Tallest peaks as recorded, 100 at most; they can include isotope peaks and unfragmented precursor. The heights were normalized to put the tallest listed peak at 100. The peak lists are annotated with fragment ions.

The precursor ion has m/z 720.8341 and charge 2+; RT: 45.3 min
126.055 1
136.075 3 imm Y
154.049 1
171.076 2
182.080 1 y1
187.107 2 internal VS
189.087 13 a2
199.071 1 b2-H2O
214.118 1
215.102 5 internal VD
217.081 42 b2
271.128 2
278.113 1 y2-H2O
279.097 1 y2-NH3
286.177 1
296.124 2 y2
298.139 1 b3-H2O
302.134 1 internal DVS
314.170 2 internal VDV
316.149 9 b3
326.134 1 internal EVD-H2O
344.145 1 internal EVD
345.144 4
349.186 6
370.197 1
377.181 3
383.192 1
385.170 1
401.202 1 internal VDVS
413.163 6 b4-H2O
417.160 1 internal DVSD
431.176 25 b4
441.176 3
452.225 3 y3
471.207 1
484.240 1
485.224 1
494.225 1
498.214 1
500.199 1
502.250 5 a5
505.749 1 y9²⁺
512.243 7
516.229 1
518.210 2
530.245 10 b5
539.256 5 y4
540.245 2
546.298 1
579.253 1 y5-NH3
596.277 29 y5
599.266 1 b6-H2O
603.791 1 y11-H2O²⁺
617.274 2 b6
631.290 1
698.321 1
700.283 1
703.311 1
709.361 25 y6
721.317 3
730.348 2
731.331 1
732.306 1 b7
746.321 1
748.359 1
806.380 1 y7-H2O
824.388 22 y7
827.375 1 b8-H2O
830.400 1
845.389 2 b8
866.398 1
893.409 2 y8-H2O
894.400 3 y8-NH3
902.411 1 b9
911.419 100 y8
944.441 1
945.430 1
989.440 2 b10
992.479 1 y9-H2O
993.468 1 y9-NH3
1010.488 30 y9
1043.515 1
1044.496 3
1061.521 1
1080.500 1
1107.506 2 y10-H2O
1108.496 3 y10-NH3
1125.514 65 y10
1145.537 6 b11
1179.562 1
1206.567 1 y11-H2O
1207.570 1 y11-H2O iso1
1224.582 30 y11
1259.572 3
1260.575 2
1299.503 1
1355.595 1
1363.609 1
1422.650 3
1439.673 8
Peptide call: SEVDVSDLGSRNY
Confidence in the match: 99%
Elemental formula: C59H93N17O25
Calculated mass: 1439.6529 Da
Error: +0.6 ppm
Intensity explained: 85%
Cleavages seen: 11 of 12
From protein: Single Ig IL-1-related receptor (SIGIRR, Q6IA17)
Measured neutral mass: 1439.654 Da
Stretches of unproven order: S1-E2

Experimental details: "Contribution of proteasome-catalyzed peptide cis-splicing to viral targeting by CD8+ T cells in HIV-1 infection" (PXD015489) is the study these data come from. Sample from Homo sapiens. Experimental condition: strain: C8166; material: T cell line cells; treatment: HIV-1 IIIB infection; extract: HLA class I-bound peptides (W6/32 immunoprecipitation). Digestion enzyme: none used. The instrument was Orbitrap Fusion Lumos.